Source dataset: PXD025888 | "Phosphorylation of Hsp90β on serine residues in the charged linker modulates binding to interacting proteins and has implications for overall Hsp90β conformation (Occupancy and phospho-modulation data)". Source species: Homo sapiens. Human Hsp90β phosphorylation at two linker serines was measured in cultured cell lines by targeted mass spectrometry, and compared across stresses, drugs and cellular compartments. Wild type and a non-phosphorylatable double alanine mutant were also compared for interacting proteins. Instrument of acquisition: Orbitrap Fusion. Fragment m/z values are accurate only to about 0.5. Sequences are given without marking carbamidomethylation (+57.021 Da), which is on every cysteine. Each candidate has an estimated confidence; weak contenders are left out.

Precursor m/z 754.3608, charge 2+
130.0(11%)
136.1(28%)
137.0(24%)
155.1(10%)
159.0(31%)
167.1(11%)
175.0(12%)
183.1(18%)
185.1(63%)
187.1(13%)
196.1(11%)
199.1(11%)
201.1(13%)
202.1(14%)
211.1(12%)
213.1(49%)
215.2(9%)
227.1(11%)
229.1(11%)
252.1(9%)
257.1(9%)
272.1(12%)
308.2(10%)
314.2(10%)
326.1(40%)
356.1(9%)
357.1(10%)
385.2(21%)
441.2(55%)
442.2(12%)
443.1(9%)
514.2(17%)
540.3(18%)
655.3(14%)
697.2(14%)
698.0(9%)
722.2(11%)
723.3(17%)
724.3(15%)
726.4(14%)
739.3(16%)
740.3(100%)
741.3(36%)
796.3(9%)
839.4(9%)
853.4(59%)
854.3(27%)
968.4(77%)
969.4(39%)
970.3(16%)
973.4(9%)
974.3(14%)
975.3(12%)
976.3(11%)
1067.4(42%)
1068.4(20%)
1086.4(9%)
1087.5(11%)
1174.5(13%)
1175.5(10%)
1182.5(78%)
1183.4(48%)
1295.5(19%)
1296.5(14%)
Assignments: y6 = 740.3 | y10 = 1182.5 | y8 = 968.4 | y1 or a2 = 185.1 | y7 = 853.4 | b4 = 441.2 | b2 = 213.1 | y10 isotope = 1183.4 | y9 = 1067.4 | b3 = 326.1 | y8 isotope = 969.4 | y6 isotope = 741.3 | y7 isotope = 854.3 | y3 = 385.2 | y9 isotope = 1068.4 | y11 or a12 = 1295.5 | b5 = 540.3 | y6-NH3 = 723.3 | y4 = 514.2 | b6 = 655.3 | b4 isotope = 442.2 | y1-H2O = 167.1 | y2 = 314.2 | b3-H2O = 308.2
Peptide call: DPIDVDLPEEAER[+10.0083] [confident, 99%]
Monoisotopic mass: 1506.7077 Da | Mass error: -0.5 ppm | Share of listed intensity explained: 63% | Protein's organism: Homo sapiens | Precursor neutral mass: 1506.707 Da